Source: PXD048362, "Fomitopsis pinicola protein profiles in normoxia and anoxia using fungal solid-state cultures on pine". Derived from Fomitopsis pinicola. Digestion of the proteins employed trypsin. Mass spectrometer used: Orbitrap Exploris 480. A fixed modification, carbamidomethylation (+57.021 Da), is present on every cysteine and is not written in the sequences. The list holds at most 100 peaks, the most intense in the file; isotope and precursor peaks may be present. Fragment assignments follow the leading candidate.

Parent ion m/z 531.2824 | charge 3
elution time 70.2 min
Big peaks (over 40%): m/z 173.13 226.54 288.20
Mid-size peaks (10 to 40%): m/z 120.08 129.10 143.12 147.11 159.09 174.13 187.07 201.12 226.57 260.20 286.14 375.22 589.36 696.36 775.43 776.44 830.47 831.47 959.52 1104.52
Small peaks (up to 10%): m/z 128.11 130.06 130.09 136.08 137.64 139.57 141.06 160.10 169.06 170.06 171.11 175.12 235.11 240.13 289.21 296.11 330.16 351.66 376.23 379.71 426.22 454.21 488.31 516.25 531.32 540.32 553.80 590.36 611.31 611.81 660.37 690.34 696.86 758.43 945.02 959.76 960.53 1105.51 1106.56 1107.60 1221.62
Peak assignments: {"175.12": "y1 +R", "288.20": "y2 +L", "660.37": "y5 +KED", "830.47": "y7 +GL", "959.52": "y8 +E", "553.80": "y9++ +F", "1221.62": "y10 +D", "611.31": "y10++", "696.36": "y12++ +GL", "201.12": "b2 +TV", "240.13": "b3-H2O", "173.13": "a2", "120.08": "Imm-F", "174.13": "a2 isotope", "289.21": "y2 isotope", "611.81": "y10++ isotope", "696.86": "y12++ isotope", "831.47": "y7 isotope"}
Suggested sequence: TVGLDFEGLKEDLR 99%
Modified residues: none | Matched intensity: 40% | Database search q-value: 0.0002 | Source protein: Aspartate aminotransferase (FOMPIDRAFT_1021952, S8ELT9) | Location: 178-191
Likely interfering peptide: EGVWTIDLK [z=2] - y1 147.11, b2 187.07, y2 260.20, b3 286.14, y3 375.22, y4 488.31, y5 589.36, y6 775.43